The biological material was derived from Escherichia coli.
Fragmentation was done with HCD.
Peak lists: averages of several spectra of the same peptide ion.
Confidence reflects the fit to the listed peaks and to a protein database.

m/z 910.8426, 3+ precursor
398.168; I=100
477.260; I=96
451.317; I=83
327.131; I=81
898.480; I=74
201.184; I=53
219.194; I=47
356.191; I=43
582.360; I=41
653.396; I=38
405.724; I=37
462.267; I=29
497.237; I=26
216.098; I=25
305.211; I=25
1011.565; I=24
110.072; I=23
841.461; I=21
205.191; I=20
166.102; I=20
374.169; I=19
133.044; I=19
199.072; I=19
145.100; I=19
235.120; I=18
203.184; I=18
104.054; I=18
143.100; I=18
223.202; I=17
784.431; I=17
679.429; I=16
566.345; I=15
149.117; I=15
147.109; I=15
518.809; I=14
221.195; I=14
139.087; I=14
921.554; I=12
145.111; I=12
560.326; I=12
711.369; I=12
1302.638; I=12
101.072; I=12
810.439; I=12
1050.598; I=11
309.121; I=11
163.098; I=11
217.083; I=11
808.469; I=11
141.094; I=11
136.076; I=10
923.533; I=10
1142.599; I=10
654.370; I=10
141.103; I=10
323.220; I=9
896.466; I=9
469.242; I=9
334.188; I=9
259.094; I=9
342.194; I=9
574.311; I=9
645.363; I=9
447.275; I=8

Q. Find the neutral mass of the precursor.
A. Multiplying (m/z − 1.00728) by 3 gives a neutral mass of 2729.506 Da.

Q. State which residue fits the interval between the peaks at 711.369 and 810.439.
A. Gap of 99.070 observed, consistent with residue mass 99.068 for valine (V).

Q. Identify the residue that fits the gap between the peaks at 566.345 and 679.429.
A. The two peaks differ by 113.084; this matches leucine or isoleucine (L/I), residue mass 113.084.

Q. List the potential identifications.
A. (itraq8)-GDPHVLLTTSAGNIELELDK(itraq8)
How sure: secure, 99%
Next best: none

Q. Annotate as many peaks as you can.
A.
ion	m/z
immonium H	110.072
int(SAG)	216.098
whole tag	305.211
int(PHV)	334.188
b4^2	356.191
b5^2	405.724
int(PHVL)	447.275
y1	451.317
b6^2	462.267
b2	477.260
b7^2	518.809
b8-H2O^2	560.326
y2	566.345
b3	574.311
b10-H2O^2	654.370
y3	679.429
b4	711.369
b13^2	784.431
y4	808.469
b5	810.439
y5	921.554
b6	923.533
y6	1050.598

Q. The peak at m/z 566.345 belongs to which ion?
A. That peak, m/z 566.345, is y2: the last 2 residues (DK), charge 1+.

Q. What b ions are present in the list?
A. b2, b3, b4, b5, b6, b7 and b13.

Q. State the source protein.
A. Peptidyl-prolyl cis-trans isomerase A (ppiA, P0AFL3), residues 27 to 46.

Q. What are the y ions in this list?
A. y1, y2, y3, y4, y5 and y6.